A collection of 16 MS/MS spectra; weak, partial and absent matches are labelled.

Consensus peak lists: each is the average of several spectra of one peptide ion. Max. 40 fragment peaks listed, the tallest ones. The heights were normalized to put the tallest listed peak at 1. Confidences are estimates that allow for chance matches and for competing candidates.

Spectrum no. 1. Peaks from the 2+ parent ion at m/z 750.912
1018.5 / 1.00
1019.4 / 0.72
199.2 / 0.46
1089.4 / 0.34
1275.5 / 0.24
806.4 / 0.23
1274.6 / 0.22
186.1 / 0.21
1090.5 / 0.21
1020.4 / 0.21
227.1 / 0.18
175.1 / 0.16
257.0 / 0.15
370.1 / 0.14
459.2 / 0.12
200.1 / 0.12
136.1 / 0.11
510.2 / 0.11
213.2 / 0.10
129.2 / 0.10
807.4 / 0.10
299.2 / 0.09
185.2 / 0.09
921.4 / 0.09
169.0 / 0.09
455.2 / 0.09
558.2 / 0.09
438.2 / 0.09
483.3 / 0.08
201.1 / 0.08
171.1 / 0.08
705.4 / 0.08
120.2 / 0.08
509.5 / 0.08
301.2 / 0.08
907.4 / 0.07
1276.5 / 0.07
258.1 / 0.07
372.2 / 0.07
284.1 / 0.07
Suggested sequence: LIGQAPDTFVAAAAR (99%)
Monoisotopic mass: 1499.8096 Da | Share of listed intensity explained: 69%
Annotated peaks: {"1018.5": "y10", "1019.4": "y10 M+1", "199.2": "a2", "1089.4": "y11", "806.4": "y8", "1274.6": "y13", "1090.5": "y11 M+1", "227.1": "b2", "175.1": "y1", "370.1": "y4-H2O", "459.2": "y5", "510.2": "y10²⁺", "807.4": "y8 M+1", "299.2": "y3-H2O", "921.4": "y9", "455.2": "a5", "558.2": "y6", "483.3": "b5", "705.4": "y7", "120.2": "imm F", "284.1": "b3"}

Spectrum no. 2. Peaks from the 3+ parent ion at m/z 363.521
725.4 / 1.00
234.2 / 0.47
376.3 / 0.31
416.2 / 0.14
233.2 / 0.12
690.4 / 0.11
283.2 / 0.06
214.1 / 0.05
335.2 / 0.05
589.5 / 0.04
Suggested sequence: LLHYEGGGSR (60%) or other (40%)
Annotated peaks: {"725.4": "y7", "376.3": "y4", "416.2": "y5-NH3"}

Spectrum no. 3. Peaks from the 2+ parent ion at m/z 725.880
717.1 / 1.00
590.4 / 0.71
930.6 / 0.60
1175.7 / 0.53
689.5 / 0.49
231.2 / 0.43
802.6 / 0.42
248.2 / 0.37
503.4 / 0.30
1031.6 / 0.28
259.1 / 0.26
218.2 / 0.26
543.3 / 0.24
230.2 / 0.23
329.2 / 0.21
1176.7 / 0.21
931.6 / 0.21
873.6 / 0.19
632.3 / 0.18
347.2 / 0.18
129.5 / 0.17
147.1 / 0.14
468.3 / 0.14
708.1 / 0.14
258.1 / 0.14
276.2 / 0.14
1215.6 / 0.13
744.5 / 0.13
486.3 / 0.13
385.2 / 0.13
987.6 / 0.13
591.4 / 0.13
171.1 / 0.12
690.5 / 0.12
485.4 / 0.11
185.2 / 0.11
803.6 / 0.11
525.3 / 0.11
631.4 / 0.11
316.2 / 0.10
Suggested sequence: QFGSTGALVSGVEAK (99%)
Monoisotopic mass: 1449.7464 Da | Share of listed intensity explained: 82%
Annotated peaks: {"717.1": "prec-H2O²⁺", "590.4": "y6", "930.6": "y10", "1175.7": "y13", "689.5": "y7", "802.6": "y8", "248.2": "a2", "503.4": "y5", "1031.6": "y11", "259.1": "b2-NH3", "218.2": "y2", "329.2": "y3-H2O", "1176.7": "y13 M+1", "931.6": "y10 M+1", "873.6": "y9", "632.3": "b7-NH3", "347.2": "y3", "147.1": "y1", "258.1": "b2-H2O", "276.2": "b2", "1215.6": "b13-H2O", "744.5": "b8-H2O", "486.3": "y5-NH3", "987.6": "b11-H2O", "591.4": "y6 M+1", "690.5": "y7 M+1", "485.4": "y5-H2O", "803.6": "y8 M+1", "631.4": "b7-H2O", "316.2": "b3-NH3"}

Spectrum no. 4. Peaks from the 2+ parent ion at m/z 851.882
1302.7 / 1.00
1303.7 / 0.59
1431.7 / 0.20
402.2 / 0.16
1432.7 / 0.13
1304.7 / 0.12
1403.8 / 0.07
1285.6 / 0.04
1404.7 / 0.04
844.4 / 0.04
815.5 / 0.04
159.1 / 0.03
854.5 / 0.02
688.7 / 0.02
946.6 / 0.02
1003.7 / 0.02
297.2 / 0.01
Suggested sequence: REDPGWFGGGGGEEPR (60%) or other (40%)
Annotated peaks: {"1302.7": "y13", "1303.7": "y13 M+1", "1431.7": "b14", "1432.7": "b14 M+1", "1403.8": "a14", "815.5": "y9", "159.1": "imm W"}

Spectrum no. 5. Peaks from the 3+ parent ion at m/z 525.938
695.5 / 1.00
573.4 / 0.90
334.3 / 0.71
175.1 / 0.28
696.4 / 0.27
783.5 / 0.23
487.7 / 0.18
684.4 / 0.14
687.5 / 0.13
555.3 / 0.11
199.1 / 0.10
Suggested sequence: RANNLS[Phospho]GPLSLPTR (55%) or other (45%)
Annotated peaks: {"695.5": "b7-H3PO4", "573.4": "y5", "175.1": "y1", "696.4": "b7-H3PO4 M+1", "783.5": "y7", "555.3": "y5-H2O"}

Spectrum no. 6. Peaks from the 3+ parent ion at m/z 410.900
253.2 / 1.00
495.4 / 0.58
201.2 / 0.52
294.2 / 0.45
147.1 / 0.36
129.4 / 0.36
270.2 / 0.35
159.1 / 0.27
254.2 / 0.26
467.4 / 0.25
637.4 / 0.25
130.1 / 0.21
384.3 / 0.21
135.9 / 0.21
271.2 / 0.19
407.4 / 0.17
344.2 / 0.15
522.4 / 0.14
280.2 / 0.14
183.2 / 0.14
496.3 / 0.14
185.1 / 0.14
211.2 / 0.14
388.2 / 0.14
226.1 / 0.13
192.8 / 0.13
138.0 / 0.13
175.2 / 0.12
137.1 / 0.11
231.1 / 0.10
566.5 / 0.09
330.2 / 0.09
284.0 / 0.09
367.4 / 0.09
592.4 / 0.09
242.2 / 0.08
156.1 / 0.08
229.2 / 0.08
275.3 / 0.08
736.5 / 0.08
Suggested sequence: LRPQVDDLFK (99%)
Monoisotopic mass: 1229.6768 Da | Share of listed intensity explained: 52%
Annotated peaks: {"253.2": "b2-NH3", "495.4": "b4", "294.2": "y2", "147.1": "y1", "270.2": "b2", "467.4": "a4", "637.4": "y5", "130.1": "y1-NH3", "135.9": "b2²⁺", "407.4": "y3", "522.4": "y4", "496.3": "b4 M+1", "367.4": "b3", "242.2": "a2", "736.5": "y6"}

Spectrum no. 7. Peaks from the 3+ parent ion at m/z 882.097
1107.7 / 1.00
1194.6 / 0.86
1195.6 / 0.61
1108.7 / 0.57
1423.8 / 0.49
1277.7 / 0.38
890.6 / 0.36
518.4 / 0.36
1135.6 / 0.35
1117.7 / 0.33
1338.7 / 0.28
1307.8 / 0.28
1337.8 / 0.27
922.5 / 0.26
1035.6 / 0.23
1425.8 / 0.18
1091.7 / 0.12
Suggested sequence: MLRDEFELTMALSGC[Carbamidomethyl]TSLAEITR (90%)
Monoisotopic mass: 2643.2706 Da | Share of listed intensity explained: 76%
Annotated peaks: {"1107.7": "y10", "1194.6": "y11", "1195.6": "y11 M+1", "1108.7": "y10 M+1", "890.6": "y8", "518.4": "y4", "1135.6": "b9", "1117.7": "b9-H2O", "1338.7": "b11 M+1", "1307.8": "y12", "1337.8": "b11"}

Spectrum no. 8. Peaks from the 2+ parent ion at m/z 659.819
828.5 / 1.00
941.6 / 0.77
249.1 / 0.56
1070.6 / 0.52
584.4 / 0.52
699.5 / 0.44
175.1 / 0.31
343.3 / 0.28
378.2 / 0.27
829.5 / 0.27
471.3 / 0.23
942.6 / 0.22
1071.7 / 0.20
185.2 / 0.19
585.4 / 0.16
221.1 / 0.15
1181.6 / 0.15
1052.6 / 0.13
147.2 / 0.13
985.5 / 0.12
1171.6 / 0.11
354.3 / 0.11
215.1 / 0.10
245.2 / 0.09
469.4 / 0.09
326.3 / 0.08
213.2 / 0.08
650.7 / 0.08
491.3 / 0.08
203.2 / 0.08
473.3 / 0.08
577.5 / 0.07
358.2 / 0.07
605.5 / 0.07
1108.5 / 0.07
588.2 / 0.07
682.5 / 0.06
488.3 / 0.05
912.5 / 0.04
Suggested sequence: M[Oxidation]TEIEDLQAPR (99%)
Monoisotopic mass: 1317.6235 Da | Share of listed intensity explained: 81%
Annotated peaks: {"828.5": "y7", "941.6": "y8", "249.1": "b2", "1070.6": "y9", "584.4": "y5", "699.5": "y6", "175.1": "y1", "343.3": "y3", "378.2": "b3", "829.5": "y7 M+1", "471.3": "y4", "942.6": "y8 M+1", "1071.7": "y9 M+1", "585.4": "y5 M+1", "221.1": "a2", "1052.6": "y9-H2O", "1171.6": "y10", "326.3": "y3-NH3", "650.7": "prec-H2O²⁺", "491.3": "b4", "473.3": "b4-H2O", "577.5": "y10-H2O²⁺", "682.5": "y6-NH3"}

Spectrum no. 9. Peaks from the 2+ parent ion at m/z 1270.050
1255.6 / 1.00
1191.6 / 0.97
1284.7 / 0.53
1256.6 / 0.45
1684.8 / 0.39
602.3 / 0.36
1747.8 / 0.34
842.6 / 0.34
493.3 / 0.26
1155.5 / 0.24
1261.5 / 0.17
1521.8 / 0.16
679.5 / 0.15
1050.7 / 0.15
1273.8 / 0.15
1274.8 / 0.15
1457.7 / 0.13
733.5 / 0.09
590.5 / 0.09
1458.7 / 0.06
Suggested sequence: LYVTEADPEHEPYVDDTNM[Oxidation]ER (60%) or other (40%)
Annotated peaks: {"1255.6": "y10", "1284.7": "b11", "1256.6": "y10 M+1", "1747.8": "y14", "1155.5": "b10", "1521.8": "y12"}

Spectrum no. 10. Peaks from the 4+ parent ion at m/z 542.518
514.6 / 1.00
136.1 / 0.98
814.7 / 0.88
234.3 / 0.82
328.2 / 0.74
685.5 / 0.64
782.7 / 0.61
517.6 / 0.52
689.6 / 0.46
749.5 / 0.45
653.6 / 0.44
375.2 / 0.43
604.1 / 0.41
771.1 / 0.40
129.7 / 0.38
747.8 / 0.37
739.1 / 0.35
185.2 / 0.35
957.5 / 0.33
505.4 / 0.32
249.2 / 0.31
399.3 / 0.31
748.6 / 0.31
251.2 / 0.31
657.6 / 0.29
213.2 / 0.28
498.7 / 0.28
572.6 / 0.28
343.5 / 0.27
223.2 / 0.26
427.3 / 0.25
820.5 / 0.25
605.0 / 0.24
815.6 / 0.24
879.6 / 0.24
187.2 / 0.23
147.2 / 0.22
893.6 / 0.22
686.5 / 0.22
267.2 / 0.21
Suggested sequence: LPDDVSYGIHLHAPM[Oxidation]AAESK (99%)
Monoisotopic mass: 2166.0416 Da | Share of listed intensity explained: 45%
Annotated peaks: {"514.6": "y14³⁺", "136.1": "imm Y", "814.7": "y15²⁺", "234.3": "y2", "685.5": "y19³⁺", "689.6": "y13²⁺", "749.5": "y7", "375.2": "y7²⁺", "771.1": "y14²⁺", "957.5": "y9", "505.4": "y5", "820.5": "y8", "147.2": "y1"}

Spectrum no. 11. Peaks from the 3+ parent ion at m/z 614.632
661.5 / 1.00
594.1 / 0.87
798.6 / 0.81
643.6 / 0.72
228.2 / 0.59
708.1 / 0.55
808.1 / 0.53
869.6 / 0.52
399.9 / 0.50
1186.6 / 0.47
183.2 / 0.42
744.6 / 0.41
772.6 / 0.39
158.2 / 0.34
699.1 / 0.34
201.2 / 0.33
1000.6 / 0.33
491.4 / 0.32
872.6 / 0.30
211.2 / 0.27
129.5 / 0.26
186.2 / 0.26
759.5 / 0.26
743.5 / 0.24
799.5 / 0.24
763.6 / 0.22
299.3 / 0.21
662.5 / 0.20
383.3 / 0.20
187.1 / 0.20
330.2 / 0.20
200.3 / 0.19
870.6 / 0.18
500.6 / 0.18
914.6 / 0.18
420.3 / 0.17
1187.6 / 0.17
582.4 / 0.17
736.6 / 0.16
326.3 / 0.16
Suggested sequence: LNAEEVGEMAHGLASTGR (99%)
Monoisotopic mass: 1840.8738 Da | Share of listed intensity explained: 72%
Annotated peaks: {"661.5": "y7", "594.1": "y12²⁺", "798.6": "y8", "643.6": "y13²⁺", "228.2": "b2", "708.1": "y14²⁺", "808.1": "y16²⁺", "869.6": "y9", "399.9": "y8²⁺", "1186.6": "y12", "772.6": "y15²⁺", "158.2": "y1-NH3", "1000.6": "y10", "491.4": "y5", "211.2": "b2-NH3", "799.5": "y8 M+1", "763.6": "y15-H2O²⁺", "299.3": "b3", "662.5": "y7 M+1", "200.3": "a2", "870.6": "y9 M+1", "500.6": "y10²⁺", "420.3": "y4", "1187.6": "y12 M+1", "582.4": "b11-H2O²⁺"}

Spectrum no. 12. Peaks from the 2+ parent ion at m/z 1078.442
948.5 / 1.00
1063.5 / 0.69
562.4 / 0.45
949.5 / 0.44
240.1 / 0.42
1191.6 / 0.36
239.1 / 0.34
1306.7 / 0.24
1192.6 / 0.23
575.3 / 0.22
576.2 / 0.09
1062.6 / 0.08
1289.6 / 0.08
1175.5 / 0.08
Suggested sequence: QQYN[Deamidated]GEEDQN[Deamidated]GGSNATTGGAR (75%) or QQYN[Deamidated]GEEDQNGGSN[Deamidated]ATTGGAR (5%) or other (20%)
The fragments leave the site open.
Annotated peaks for the first candidate: {"948.5": "y11", "1063.5": "y12", "562.4": "y6", "949.5": "y11 M+1", "240.1": "b2-NH3", "1191.6": "y13", "239.1": "b2-H2O", "1306.7": "y14", "1192.6": "y13 M+1", "575.3": "b5-NH3", "576.2": "b5-NH3 M+1", "1289.6": "y14-NH3"}

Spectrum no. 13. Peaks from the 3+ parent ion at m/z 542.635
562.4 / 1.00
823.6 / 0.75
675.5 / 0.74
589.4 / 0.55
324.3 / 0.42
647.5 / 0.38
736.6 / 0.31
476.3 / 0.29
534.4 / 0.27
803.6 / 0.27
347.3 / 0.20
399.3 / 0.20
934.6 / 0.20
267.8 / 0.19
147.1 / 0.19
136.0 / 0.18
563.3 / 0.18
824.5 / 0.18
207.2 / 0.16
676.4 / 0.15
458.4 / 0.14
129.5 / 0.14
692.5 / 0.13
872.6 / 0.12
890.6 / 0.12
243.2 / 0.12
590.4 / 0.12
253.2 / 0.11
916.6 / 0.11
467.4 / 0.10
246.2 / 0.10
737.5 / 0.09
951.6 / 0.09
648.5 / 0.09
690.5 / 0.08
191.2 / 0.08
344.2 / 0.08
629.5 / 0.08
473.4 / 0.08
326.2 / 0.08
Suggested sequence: LREYLQSFLETVK (99%)
Monoisotopic mass: 1624.8825 Da | Share of listed intensity explained: 77%
Annotated peaks: {"562.4": "b4", "823.6": "y7", "675.5": "b5", "589.4": "y5", "647.5": "a5", "736.6": "y6", "476.3": "y4", "534.4": "a4", "803.6": "b6", "347.3": "y3", "399.3": "b3", "934.6": "y8-NH3", "147.1": "y1", "563.3": "b4 M+1", "824.5": "y7 M+1", "676.4": "b5 M+1", "458.4": "y4-H2O", "872.6": "b7-H2O", "890.6": "b7", "590.4": "y5 M+1", "253.2": "b2-NH3", "467.4": "y8-H2O²⁺", "246.2": "y2", "737.5": "y6 M+1", "951.6": "y8"}

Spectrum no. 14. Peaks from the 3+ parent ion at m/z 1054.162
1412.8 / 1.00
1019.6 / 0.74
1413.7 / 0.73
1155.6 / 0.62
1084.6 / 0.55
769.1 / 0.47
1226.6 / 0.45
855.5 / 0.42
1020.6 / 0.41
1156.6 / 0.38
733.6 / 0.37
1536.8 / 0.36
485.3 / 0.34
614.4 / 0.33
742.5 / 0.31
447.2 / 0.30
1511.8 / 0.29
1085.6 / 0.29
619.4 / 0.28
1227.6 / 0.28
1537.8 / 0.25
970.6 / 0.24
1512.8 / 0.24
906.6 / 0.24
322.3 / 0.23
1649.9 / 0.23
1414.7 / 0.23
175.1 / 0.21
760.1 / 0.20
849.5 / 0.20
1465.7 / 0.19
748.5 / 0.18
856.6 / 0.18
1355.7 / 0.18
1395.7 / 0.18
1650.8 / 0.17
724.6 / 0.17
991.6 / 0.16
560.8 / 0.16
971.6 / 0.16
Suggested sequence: RALYDETGITDDDALVGEAANN[Deamidated]LQEYFR (90%)
Monoisotopic mass: 3159.4633 Da | Share of listed intensity explained: 92%
Annotated peaks: {"1412.8": "y12", "1019.6": "b9", "1413.7": "y12 M+1", "1155.6": "y9", "1084.6": "y8", "769.1": "b14²⁺", "1226.6": "y10", "855.5": "y6", "1020.6": "b9 M+1", "733.6": "b13²⁺", "1536.8": "b14", "485.3": "y3", "614.4": "y4", "742.5": "y5", "1511.8": "y13", "1085.6": "y8 M+1", "619.4": "b5", "1227.6": "y10 M+1", "1537.8": "b14 M+1", "970.6": "y7", "1512.8": "y13 M+1", "906.6": "b8", "322.3": "y2", "1649.9": "b15", "175.1": "y1", "760.1": "b14-H2O²⁺", "849.5": "b7", "1465.7": "b13", "748.5": "b6", "856.6": "y6 M+1", "1355.7": "y11", "1395.7": "y12-NH3", "1650.8": "b15 M+1", "991.6": "a9", "560.8": "b10²⁺", "971.6": "y7 M+1"}

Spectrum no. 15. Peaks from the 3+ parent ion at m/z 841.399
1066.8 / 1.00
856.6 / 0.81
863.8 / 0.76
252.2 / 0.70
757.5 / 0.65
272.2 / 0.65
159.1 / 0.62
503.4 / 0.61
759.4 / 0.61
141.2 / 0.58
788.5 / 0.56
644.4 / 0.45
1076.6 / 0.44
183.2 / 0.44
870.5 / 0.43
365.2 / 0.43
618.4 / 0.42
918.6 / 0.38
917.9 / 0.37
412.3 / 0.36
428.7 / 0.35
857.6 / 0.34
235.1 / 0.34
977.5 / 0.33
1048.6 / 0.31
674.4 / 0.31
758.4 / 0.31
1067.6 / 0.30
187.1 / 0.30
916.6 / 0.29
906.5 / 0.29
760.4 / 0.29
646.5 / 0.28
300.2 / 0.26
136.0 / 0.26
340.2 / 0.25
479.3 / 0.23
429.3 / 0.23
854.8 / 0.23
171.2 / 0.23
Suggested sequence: LWSTTVPAQDFDLAAFN[Deamidated]SGDHTK (90%)
Monoisotopic mass: 2521.1761 Da | Share of listed intensity explained: 28%
Annotated peaks: {"856.6": "b8", "159.1": "imm W", "759.4": "y7", "644.4": "y6", "917.9": "y17²⁺", "857.6": "b8 M+1", "977.5": "y9", "1048.6": "y10", "906.5": "y8", "760.4": "y7 M+1", "300.2": "b2"}

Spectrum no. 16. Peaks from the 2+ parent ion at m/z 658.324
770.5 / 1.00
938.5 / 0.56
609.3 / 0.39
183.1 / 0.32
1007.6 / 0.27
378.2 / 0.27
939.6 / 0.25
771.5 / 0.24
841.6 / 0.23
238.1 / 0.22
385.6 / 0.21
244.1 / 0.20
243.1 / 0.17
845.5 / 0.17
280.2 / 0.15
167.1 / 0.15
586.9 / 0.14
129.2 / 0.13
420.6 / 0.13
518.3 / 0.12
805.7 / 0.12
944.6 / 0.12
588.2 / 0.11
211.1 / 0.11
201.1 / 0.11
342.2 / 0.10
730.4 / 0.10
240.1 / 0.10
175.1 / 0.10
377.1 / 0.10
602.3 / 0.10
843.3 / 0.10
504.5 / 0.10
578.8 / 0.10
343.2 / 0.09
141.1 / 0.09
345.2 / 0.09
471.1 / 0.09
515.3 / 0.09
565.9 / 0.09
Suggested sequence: PIS[Phospho]PAPASTAAPR (99%)
Monoisotopic mass: 1314.6333 Da | Share of listed intensity explained: 60%
Annotated peaks: {"770.5": "y8", "938.5": "y10", "609.3": "prec-H3PO4²⁺", "183.1": "a2", "1007.6": "y11-H3PO4", "378.2": "b3", "939.6": "y10 M+1", "771.5": "y8 M+1", "841.6": "y9", "280.2": "b3-H3PO4", "518.3": "a5", "211.1": "b2", "175.1": "y1", "602.3": "y6", "504.5": "y11-H3PO4²⁺", "343.2": "y3", "515.3": "y5"}

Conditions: Species sampled: Zea mays. The method of fragmentation was HCD. Fragment m/z values are accurate only to about 0.5.